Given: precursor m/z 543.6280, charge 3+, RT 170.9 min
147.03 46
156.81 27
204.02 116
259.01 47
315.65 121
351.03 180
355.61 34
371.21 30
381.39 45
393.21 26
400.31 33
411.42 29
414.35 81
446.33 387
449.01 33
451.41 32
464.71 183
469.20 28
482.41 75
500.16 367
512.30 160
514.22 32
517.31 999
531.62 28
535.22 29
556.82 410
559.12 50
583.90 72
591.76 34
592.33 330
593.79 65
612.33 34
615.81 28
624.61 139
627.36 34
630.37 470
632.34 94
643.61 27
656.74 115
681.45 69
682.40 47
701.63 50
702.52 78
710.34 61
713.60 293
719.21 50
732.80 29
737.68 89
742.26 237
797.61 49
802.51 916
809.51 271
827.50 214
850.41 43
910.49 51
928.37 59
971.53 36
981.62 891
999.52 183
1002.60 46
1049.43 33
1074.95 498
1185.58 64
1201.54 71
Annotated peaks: 147.03: y1 | 204.02: y2 | 315.65: y6++ | 381.39: b4 | 414.35: b8++ | 446.33: y4 | 451.41: y9++ | 464.71: b9++ | 500.16: b10++ | 512.30: b5 | 517.31: y5 | 556.82: b11++ | 592.33: b12++ | 612.33: y6-H2O | 624.61: y12++ | 627.36: b6 | 630.37: y6 | 656.74: b13++ | 681.45: y13++ | 710.34: b7-H2O | 713.60: b14++ | 737.68: y14++ | 742.26: b15++ | 802.51: y8 | 809.51: b8-H2O | 827.50: b8 | 910.49: b9-H2O | 928.37: b9 | 999.52: b10 | 1002.60: y10
Top candidate: GPILMDTVTALAELGK [99%]
Precursor mass error: -14.3 ppm
Explained intensity: 69%
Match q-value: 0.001
Residues whose order the peaks leave open: G1-P2

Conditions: The sample is from Desulfonema magnum str. Montpellier. Recorded for this sample: material: cells; medium: propionate; extract: whole-cell lysate, in-solution tryptic digest (shotgun). The digesting enzyme was trypsin. Measured on Bruker Daltonics amaZon series. Fragment masses are of low resolution, good to about 0.5 m/z.